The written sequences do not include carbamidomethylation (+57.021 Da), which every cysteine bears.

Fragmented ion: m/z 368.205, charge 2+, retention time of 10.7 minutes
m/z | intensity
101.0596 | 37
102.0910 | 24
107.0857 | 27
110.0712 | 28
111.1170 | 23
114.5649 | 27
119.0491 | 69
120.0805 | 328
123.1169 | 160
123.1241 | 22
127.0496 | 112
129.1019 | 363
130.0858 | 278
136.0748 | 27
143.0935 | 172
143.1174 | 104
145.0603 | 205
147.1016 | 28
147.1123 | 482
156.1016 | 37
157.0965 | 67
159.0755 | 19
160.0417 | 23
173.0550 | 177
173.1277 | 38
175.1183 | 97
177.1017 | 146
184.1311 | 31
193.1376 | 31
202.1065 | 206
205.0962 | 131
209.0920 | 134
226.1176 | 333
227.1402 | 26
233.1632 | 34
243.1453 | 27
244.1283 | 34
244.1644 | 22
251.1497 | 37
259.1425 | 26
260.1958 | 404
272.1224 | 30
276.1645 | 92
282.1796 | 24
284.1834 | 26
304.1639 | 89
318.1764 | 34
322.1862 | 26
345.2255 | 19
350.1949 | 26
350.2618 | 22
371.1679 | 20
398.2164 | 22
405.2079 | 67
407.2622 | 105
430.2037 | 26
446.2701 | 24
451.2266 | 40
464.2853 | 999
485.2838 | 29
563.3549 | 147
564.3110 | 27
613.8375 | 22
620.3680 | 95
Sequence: DGVGFIK (near certain, 99%)
Chemical formula: C34H54N8O10
Monoisotopic mass: 734.3963 Da
Share of listed intensity explained: 62%
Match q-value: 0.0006
Organism: Dictyostelium discoideum
Measured neutral mass: 734.395 Da
Annotation: {"y4": 464.29, "y1": 147.11, "y2": 260.20, "y1-H2O": 129.10, "imm F": 120.08, "y1-NH3": 130.09, "a2": 145.06, "b2": 173.06, "y5": 563.35, "int(GF-CO)": 177.10, "int(GF)": 205.10, "y3": 407.26, "y6": 620.37, "int(VGF)": 304.16, "int(GV)": 157.10, "a3": 244.13, "b3": 272.12, "y5++": 282.18}

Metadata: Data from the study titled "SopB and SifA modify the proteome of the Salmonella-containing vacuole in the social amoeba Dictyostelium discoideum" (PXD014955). Species listed for the study: Dictyostelium discoideum and Salmonella enterica subsp. enterica serovar Typhimurium str. 14028S. Sample details: fraction: gel slice 2. The sample was digested using trypsin. Mass spectrometer Q Exactive, fragmentation HCD.